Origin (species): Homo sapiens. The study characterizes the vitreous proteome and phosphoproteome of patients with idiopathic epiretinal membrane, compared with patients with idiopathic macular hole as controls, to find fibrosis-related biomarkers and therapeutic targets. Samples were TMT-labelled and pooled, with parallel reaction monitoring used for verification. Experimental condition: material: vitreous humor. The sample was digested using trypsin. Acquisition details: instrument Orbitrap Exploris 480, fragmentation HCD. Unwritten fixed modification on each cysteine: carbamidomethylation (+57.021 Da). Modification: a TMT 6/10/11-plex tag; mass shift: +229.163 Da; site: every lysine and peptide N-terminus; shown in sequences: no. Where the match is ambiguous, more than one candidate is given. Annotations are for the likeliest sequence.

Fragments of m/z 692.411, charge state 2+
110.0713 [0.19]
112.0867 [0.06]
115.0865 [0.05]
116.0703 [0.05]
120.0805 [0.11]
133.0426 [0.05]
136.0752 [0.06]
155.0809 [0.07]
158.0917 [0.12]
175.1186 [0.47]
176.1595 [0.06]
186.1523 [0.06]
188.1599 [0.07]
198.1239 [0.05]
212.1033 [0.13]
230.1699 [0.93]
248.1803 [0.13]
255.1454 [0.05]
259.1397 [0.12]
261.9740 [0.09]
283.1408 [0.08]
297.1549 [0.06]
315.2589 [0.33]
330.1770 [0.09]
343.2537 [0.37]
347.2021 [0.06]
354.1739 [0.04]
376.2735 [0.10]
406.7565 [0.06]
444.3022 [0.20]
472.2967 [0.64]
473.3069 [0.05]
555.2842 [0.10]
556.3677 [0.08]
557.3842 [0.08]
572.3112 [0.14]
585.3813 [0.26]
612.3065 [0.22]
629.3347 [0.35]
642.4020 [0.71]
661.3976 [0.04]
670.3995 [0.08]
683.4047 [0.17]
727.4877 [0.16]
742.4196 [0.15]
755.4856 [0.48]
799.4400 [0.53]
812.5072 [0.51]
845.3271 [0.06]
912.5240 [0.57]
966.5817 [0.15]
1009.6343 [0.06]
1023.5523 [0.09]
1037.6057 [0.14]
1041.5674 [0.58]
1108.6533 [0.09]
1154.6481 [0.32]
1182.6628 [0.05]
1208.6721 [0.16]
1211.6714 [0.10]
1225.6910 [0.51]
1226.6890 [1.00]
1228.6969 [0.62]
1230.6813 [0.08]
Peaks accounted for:
- 112.0867: imm. R-NH3
- 155.0809: internal GP
- 158.0917: y1-NH3
- 175.1186: y1
- 212.1033: internal GPG
- 230.1699: whole tag
- 259.1397: y2-NH3
- 283.1408: internal GPGA
- 297.1549: internal PGAA
- 315.2589: a1
- 330.1770: y3-NH3
- 343.2537: b1
- 347.2021: y3
- 444.3022: a2
- 472.2967: b2
- 555.2842: y6-NH3
- 557.3842: a3
- 572.3112: y6
- 585.3813: b3
- 612.3065: y7-NH3
- 629.3347: y7
- 642.4020: b4
- 683.4047: precursor-H2O(2+)
- 727.4877: a5
- 742.4196: y8
- 755.4856: b5
- 799.4400: y9
- 812.5072: b6
- 912.5240: y10
- 966.5817: b8
- 1023.5523: y11-H2O
- 1041.5674: y11
- 1108.6533: b10
What it could be:
1. LELGIGPGAATR [0.99]
Modified residues: only the fixed ones
Theoretical neutral mass: 1382.8085 Da
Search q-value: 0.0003
Species: Homo sapiens
Neutral mass: 1382.807 Da
Order taken from the database: P7-G8